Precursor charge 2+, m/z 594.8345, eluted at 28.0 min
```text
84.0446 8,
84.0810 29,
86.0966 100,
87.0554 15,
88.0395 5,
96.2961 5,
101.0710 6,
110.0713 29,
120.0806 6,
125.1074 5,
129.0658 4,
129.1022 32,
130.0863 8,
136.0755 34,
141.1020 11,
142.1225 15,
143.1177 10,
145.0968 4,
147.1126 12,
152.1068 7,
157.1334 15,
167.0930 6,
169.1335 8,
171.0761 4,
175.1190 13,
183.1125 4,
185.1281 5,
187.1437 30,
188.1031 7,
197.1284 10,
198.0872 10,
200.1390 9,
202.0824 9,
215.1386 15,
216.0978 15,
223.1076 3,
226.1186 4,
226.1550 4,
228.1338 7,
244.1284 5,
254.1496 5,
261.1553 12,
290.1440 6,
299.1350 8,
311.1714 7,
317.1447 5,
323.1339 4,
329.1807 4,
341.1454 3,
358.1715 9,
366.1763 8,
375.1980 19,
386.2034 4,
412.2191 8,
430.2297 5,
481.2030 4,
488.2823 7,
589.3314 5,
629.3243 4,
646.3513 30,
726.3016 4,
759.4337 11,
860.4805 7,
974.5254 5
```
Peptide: LTNTLGTINNK
Conf.: high, 99%
Mods: none
Molecular formula: C50H89N15O18
Calculated monoisotopic mass: 1187.6510 Da
Precursor mass error: +2.9 ppm
Intensity explained: 64%
Bond coverage: 9 of 10
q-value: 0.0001
Organism: Escherichia coli
Measured neutral mass: 1187.654 Da
Stretches of unproven order: L1-T2
Fragment annotation:
imm(L/I)	86.0966
y1-H2O	129.1022
y6	646.3513
a2	187.1437
imm(K-NH3)	84.0810
y3	375.1980
internal TN	216.0978
imm(N)	87.0554
b2	215.1386
y1	147.1126
y2	261.1553
y7	759.4337
internal TN-H2O	198.0872
b2-H2O	197.1284
internal IN-CO	200.1390
y3-NH3	358.1715
internal TNT-H2O	299.1350
y1-NH3	130.0863
b4-H2O	412.2191
b3-H2O	311.1714
internal TN-CO	188.1031
internal IN	228.1338
y4	488.2823
y8	860.4805
y2-NH3	244.1284
b4	430.2297
y5	589.3314
y9	974.5254
internal TNT	317.1447
y6-NH3	629.3243
b3	329.1807
internal NTLG	386.2034

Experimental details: Sample: Escherichia coli. Proteins were cut into peptides with trypsin. Fragmentation: HCD; instrument: Q Exactive.